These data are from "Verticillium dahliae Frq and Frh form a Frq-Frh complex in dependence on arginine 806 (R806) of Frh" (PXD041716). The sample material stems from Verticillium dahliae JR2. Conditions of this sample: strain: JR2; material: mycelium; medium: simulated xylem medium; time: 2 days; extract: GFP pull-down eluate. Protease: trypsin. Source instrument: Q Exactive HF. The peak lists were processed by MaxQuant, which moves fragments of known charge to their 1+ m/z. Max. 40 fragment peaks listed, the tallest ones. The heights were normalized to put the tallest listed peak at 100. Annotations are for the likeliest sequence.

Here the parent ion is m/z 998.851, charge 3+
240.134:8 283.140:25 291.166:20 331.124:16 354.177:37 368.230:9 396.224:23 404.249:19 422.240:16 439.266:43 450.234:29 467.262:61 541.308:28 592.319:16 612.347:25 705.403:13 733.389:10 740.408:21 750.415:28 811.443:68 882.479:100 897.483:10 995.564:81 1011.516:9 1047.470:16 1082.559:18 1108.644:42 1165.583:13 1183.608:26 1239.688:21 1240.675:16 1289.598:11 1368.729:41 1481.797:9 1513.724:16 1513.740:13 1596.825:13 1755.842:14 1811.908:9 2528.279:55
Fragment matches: 291.166 (y3 +GSK), 404.249 (y4 +I), 541.308 (y5 +H), 612.347 (y6 +A), 740.408 (y7 +Q), 811.443 (y8 +A), 882.479 (y9 +A), 995.564 (y10 +L), 1108.644 (y11 +L), 1239.688 (y12 +M), 1368.729 (y13 +E), 1481.797 (y14 +I), 1596.825 (y15 +D), 2528.279 (y24), 240.134 (b3 +APA), 354.177 (b4 +N), 467.262 (b5 +L), 750.415 (b8 +PSV), 897.483 (b9 +F), 1011.516 (b10 +N), 1082.559 (b11 +A), 1183.608 (b12 +T), 1513.724 (b15 +SQD), 1755.842 (b17 +IE), 450.234 (b5-17), 733.389 (b8-17), 439.266 (a5), 283.140 (internal-PAN), 331.124 (internal-SQD), 396.224 (internal-PANL)
Ranked matches:
1. APANLPSVFNATSQDIEMLLAAQAHIGSK (0.98)
Intensity explained: 87%
Bonds covered: 21 of 28
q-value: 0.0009
Protein: Small ribosomal subunit protein uS2 (RPS0, A0A2J8CH84)
Position in protein: 2-30
Organism: Verticillium dahliae
Neutral mass: 2993.531 Da
Residues whose order the peaks leave open: A1-A3, P6-V8, S13-Q14, G27-K29